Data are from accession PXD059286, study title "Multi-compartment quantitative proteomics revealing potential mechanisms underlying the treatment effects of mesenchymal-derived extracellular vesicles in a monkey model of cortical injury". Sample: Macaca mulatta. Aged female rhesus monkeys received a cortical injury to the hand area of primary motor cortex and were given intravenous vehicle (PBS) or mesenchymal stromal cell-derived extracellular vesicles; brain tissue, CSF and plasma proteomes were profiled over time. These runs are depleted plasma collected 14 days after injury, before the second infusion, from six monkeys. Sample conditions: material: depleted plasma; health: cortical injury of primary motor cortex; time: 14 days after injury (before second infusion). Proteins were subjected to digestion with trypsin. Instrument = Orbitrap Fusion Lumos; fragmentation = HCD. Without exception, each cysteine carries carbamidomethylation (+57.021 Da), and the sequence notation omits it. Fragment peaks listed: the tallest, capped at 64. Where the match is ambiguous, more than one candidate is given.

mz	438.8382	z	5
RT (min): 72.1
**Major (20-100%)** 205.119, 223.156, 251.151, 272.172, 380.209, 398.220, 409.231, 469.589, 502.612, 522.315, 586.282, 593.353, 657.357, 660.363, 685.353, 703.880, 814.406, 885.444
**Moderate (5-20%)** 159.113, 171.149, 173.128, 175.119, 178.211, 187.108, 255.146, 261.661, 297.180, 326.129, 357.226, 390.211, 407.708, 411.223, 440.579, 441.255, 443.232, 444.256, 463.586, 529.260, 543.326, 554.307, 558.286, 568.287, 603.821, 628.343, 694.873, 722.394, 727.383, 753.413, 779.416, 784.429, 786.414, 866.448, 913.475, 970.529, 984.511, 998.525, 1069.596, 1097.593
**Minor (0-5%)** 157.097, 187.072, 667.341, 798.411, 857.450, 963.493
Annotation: 175.119 [y1]; 272.172 [y2]; 409.231 [y3]; 205.119 [y3++]; 522.315 [y4]; 261.661 [y4++]; 593.353 [y5]; 297.180 [y5++]; 722.394 [y6]; 779.416 [y7]; 390.211 [y7++]; 866.448 [y8]; 963.493 [y9]; 603.821 [y11++]; 660.363 [y12++]; 440.579 [y12+++]; 703.880 [y13++]; 469.589 [y13+++]; 753.413 [y14++]; 502.612 [y14+++]; 251.151 [b2]; 398.220 [b3]; 529.260 [b4]; 586.282 [b5]; 685.353 [b6]; 255.146 [y2-NH3]; 694.873 [y13-H2O++]; 380.209 [b3-H2O]; 667.341 [b6-H2O]; 223.156 [a2]; 558.286 [a5]; 657.357 [a6]; 157.097 [int GV]; 159.113 [int VS-CO]; 187.072 [int GE]; 187.108 [int VS]; 357.226 [int SLR]; 444.256 [int SLRS]
Peptide call: HLFMGVVSLRSPSGEALHPR
Posterior probability: 0.99
Theoretical neutral mass: 2189.1528 Da
Mass error: +0.8 ppm
Matched intensity: 80%
Bond coverage: 17 of 19
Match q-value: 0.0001
Measured neutral mass: 2189.155 Da